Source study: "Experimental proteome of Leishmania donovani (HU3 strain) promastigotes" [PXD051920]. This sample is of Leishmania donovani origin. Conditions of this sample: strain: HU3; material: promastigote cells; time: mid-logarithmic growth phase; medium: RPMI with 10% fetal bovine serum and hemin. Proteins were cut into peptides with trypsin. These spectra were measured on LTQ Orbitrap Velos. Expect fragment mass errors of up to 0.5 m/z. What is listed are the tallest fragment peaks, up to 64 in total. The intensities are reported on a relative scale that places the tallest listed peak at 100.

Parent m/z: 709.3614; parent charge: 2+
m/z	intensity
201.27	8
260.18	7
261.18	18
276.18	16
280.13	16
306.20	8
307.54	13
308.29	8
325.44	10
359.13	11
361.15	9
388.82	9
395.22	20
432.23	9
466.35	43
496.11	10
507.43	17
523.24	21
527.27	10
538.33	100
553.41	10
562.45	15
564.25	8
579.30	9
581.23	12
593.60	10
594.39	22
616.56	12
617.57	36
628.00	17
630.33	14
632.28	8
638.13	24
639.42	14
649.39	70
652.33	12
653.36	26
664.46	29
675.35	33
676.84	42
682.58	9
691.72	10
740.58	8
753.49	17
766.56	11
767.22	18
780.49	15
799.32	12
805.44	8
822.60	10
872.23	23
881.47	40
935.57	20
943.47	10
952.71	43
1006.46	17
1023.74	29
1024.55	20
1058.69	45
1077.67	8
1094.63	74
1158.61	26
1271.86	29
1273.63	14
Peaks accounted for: 261.18 y_2+ | 766.56 y_6+ | 881.47 y_7+ | 952.71 y_8+ | 1023.74 y_9+ | 1094.63 y_10+ | 616.56 y_11++ | 395.22 b_4+ | 466.35 b_5+ | 652.33 b_7+ | 780.49 b_8+ | 943.47 b_9+ | 1058.69 b_10+ | 1271.86 b_12+ | 935.57 y_8-NH3+ | 1077.67 y_10-NH3+ | 306.20 b_3-H2O+ | 260.18 b_6-H2O++ | 1024.55 y_9+ isotope
Candidate sequences:
#1 SVHAAADKYDVNK | 0.99
Mods: none; Molecular formula: C61H96N18O21; Theoretical neutral mass: 1416.6997 Da; Mass error: +6.0 ppm; Intensity explained: 36%; Stretches of unproven order: S1-V2